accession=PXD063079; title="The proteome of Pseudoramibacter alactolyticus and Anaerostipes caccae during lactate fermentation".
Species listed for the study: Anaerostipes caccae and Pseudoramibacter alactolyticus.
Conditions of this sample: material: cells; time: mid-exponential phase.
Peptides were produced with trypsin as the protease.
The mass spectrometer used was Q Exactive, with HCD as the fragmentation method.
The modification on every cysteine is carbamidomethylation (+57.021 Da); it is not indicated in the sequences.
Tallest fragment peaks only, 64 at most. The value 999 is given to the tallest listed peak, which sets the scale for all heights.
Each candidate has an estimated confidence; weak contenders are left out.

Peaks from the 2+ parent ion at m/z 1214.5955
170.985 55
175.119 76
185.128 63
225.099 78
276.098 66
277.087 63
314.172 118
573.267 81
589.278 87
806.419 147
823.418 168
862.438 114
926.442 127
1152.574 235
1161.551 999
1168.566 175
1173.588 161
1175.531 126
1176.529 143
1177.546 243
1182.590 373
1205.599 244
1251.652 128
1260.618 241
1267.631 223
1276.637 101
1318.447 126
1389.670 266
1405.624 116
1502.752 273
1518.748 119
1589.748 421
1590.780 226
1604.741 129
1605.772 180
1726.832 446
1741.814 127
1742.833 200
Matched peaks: 175.12: y1; 185.13: b2; 225.10: internal HS; 277.09: internal EM[Oxidation]; 314.17: b3; 806.42: y8; 862.44: b8-CH4SO; 926.44: b8; 1161.55: y11; 1168.57: b10; 1182.59: p-CH4SO 2+; 1205.60: p-H2O 2+; 1260.62: y12; 1267.63: b11; 1389.67: y13; 1502.75: y14; 1604.74: b14-H2O; 1605.77: b14-NH3; 1726.83: y16
Putative peptide: AIEM[Oxidation]QLHSLEVPEEYGGPGLSR [0.90]
PTMs: oxidation on M4 | Precursor error: +1.0 ppm | Backbone bonds with an ion: 9 of 21 | Source protein: Acyl-CoA dehydrogenase, C-terminal domain protein (ANACAC_01346, B0MCQ4) | Taxon: Anaerostipes caccae | Residues whose order the peaks leave open: A1-I2, M4-L6, H7-S8, P12-E14, Y15-S21